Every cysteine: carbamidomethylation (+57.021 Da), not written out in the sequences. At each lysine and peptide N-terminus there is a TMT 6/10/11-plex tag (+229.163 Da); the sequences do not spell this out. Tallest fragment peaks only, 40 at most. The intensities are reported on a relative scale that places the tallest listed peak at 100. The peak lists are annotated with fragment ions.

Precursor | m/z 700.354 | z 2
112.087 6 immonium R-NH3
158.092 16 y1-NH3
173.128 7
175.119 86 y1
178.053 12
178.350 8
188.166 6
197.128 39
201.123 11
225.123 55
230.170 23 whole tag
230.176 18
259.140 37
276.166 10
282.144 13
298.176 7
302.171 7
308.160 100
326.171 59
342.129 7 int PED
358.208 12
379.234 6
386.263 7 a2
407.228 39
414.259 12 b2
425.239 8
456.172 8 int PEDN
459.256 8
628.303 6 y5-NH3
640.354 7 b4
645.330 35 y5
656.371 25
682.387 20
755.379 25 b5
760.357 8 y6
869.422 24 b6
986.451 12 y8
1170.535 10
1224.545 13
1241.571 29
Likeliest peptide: PSPEDNIQDR
Confidence: firm
Modifications: only the fixed ones; Calculated mass: 1398.6942 Da; Share of listed intensity explained: 33%; Species: Mus musculus; Precursor neutral mass: 1398.693 Da; Residues whose order the peaks leave open: P1-S2, P3-E4, I7-D9

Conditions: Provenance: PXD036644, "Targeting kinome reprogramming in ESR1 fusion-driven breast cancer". The study covers Homo sapiens and Mus musculus. Sample details: material: patient-derived xenograft tumor; clinical group: ER-positive breast cancer; fraction: 04. Digestion protease: trypsin. The spectra come from LTQ Orbitrap, and fragmentation was by HCD.